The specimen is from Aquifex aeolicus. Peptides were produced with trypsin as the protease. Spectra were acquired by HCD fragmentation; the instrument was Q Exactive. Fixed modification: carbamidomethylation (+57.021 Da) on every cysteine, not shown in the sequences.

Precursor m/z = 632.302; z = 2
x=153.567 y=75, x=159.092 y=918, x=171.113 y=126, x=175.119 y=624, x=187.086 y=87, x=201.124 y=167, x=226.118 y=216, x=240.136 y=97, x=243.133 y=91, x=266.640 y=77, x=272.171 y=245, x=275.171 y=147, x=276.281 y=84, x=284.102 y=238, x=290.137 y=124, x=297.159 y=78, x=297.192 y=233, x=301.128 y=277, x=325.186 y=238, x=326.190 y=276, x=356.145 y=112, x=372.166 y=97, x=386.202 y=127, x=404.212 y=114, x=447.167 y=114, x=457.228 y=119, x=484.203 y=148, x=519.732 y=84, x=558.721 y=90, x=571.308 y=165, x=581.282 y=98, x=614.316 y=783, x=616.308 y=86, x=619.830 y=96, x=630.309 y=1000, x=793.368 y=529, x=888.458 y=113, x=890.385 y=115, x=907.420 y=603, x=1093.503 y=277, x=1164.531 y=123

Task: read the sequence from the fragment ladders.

Precursor m/z 632.302 at 2+ works out to 1262.589 Da neutral mass.

The y series goes from the C-terminus, and its starting value is water plus a proton (19.018):
y2 275.171: +256.153 = maybe K + Q; order not shown
y3 404.212: +129.041 = E
y5 630.309: +226.097 = maybe E + P; order not shown
y6 793.368: +163.059 = Y
y7 907.420: +114.052 = N
y8 1093.503: +186.083 = W
y9 1164.531: +71.028 = A
MH+ - last y ion: 99.07 = V

Partial sequence: VAWNY{226.097}E{256.153}.

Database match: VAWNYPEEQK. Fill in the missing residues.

226.097: PE, 226.095 by calculation
256.153: QK, 256.154 by calculation
Peptide mass: 1262.593 Da (calculated).

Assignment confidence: 0.99
Ion assignments:
m/z 275.171: y2
m/z 404.212: y3
m/z 630.309: y5
m/z 793.368: y6
m/z 907.420: y7
m/z 1093.503: y8
m/z 1164.531: y9
m/z 171.113: b2
m/z 386.202: y3-H2O
m/z 890.385: y7-NH3
m/z 301.128: internal-WN
m/z 356.145: internal-PEE
m/z 372.166: internal-AWN
m/z 484.203: internal-PEEQ
m/z 159.092: Imm-W